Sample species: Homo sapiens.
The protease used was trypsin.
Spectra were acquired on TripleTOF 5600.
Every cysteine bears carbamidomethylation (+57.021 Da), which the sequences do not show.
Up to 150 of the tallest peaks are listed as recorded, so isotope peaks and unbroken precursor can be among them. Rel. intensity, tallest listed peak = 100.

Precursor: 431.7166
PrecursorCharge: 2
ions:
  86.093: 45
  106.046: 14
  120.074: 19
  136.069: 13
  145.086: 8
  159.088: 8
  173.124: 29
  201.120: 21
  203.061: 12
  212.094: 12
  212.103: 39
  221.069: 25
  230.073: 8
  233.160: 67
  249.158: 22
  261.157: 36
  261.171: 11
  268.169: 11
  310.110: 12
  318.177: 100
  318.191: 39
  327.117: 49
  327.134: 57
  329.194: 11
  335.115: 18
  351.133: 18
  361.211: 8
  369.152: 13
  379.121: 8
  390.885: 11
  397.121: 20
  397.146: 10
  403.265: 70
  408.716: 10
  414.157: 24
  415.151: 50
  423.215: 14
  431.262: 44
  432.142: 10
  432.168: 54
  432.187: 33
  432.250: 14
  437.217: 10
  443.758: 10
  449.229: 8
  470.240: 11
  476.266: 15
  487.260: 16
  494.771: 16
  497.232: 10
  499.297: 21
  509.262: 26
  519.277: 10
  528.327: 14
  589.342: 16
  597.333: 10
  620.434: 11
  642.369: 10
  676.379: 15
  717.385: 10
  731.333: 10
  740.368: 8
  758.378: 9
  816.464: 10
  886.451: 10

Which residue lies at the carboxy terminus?
Serine, S.

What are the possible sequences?
LFGLPNDS, probability 0.98

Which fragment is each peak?
y3 at 335.115; b2 at 261.157; b3 at 318.177; b6 at 642.369; y2-H2O at 203.061; y4-H2O at 414.157; y4-NH3 at 415.151; y7-H2O at 731.333; b7-NH3 at 740.368; a2 at 233.160; immonium L/I at 86.093

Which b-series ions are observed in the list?
b2, b3 and b6.

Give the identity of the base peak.
The peak at m/z 318.177 belongs to b3, i.e. the first 3 residues (LFG), charge 1+.

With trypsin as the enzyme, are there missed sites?
No.

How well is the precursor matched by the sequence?
The mass error is -5.3 ppm, as the calculated m/z is 431.7189.